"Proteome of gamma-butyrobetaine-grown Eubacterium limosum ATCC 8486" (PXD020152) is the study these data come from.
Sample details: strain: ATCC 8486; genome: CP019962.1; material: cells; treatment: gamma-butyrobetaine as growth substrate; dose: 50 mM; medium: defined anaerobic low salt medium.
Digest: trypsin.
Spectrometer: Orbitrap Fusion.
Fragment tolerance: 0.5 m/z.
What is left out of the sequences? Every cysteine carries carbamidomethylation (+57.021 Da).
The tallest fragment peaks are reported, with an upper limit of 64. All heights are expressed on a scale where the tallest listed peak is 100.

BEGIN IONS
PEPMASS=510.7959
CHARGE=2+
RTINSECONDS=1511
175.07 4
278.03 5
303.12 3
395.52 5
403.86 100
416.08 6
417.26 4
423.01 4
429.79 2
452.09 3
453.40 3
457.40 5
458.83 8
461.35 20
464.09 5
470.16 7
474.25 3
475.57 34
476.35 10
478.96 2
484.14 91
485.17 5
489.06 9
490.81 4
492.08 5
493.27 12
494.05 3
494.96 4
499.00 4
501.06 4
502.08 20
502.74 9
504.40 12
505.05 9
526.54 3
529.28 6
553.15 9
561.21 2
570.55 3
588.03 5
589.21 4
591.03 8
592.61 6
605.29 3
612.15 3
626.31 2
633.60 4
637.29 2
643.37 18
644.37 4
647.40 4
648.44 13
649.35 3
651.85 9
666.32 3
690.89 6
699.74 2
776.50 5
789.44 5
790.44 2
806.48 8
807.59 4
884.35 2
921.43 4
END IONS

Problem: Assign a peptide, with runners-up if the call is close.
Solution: VDYNLLKR
Posterior probability: 99%

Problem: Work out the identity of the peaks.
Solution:
175.07,y1
303.12,y2
403.86,y6++
461.35,y7++
464.09,a4
492.08,b4
502.74,prec-NH3++
529.28,y4
605.29,b5
626.31,y5-NH3
643.37,y5
644.37,y5 isotope
789.44,y6-NH3
790.44,y6-NH3 isotope
806.48,y6
807.59,y6 isotope
921.43,y7

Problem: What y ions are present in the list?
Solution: y1, y2, y4, y5, y6 and y7.

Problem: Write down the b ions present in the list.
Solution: b4 and b5.

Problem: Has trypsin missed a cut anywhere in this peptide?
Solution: The missed-cleavage count is 1, with no cut after K7.